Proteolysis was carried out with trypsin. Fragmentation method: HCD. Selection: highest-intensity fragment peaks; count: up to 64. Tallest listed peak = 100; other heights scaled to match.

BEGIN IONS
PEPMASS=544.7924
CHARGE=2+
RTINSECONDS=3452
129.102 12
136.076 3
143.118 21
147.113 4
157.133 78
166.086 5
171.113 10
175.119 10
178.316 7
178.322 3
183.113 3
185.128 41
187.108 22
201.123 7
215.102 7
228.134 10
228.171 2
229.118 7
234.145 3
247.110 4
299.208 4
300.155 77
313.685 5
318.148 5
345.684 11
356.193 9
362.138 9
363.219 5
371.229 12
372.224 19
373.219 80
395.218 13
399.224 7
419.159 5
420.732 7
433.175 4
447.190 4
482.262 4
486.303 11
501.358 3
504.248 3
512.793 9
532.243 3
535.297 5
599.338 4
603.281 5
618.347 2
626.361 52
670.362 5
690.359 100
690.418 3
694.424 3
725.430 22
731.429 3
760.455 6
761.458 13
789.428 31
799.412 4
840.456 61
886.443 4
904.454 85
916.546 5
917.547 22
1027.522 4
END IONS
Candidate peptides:
* ALDVM[Oxidation]GLPTR (99%)
Modifications: oxidation on M5; Theoretical neutral mass: 1087.5696 Da; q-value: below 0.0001; Neutral mass: 1087.570 Da; Residues whose order the peaks leave open: A1-L2, M5-G6, P8-T9
Fragment ions:
  175.119 y1
  373.219 y3
  486.303 y4
  690.359 y6
  345.684 y6^2
  789.428 y7
  395.218 y7^2
  904.454 y8
  185.128 b2
  300.155 b3
  399.224 b4
  603.281 b6
  356.193 y3-17
  626.361 y6-64
  313.685 y6-64^2
  725.430 y7-64
  363.219 y7-64^2
  840.456 y8-64
  886.443 y8-18
  482.262 b5-64
  157.133 a2
  371.229 a4
  512.793 precursor-64^2
  143.118 int. GL-28
  171.113 int. GL
  187.108 int. DV-28
  201.123 int. LD-28
  215.102 int. DV
  229.118 int. LD
  247.110 int. VM[Oxidation]
  318.148 int. M[Oxidation]GL
  362.138 int. DVM[Oxidation]
  419.159 int. DVM[Oxidation]G